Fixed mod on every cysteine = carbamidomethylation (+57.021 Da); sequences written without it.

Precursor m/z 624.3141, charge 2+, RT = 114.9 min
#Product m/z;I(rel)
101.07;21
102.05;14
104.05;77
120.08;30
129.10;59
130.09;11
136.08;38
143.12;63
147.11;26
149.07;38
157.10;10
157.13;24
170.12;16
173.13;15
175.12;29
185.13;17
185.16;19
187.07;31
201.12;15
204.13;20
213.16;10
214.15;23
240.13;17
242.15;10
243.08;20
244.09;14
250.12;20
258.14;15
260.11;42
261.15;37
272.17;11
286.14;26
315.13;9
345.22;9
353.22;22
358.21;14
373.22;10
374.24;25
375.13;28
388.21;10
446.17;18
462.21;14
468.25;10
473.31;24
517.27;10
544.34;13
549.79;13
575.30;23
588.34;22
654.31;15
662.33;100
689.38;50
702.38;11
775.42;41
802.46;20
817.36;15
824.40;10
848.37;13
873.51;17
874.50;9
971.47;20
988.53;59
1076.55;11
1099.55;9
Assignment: MQDAITN(deam)VINK (99%)
Share of listed intensity explained: 38% | Cleavages seen: 9 of 10 | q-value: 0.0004 | Measured neutral mass: 1246.614 Da | Stretches of unproven order: M1-Q2
Interpreted peaks:
- 147.11: y1
- 261.15: y2
- 374.24: y3
- 473.31: y4
- 588.34: y5
- 689.38: y6
- 802.46: y7
- 988.53: y9
- 260.11: b2
- 375.13: b3
- 446.17: b4
- 129.10: y1-H2O
- 130.09: y1-NH3
- 1099.55: y10-NH3
- 549.79: y10-H2O++
- 243.08: b2-NH3
- 315.13: internal-QDA
- 101.07: immonium Q
- 104.05: immonium M

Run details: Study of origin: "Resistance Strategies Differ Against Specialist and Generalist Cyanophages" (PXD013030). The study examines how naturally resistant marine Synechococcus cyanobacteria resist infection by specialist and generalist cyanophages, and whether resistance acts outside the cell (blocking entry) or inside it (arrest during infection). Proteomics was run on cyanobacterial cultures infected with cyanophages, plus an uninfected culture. Experimental condition: organism: Synechococcus; treatment: cyanophage infection. Digestion protease: trypsin. These are HCD spectra acquired on Q Exactive.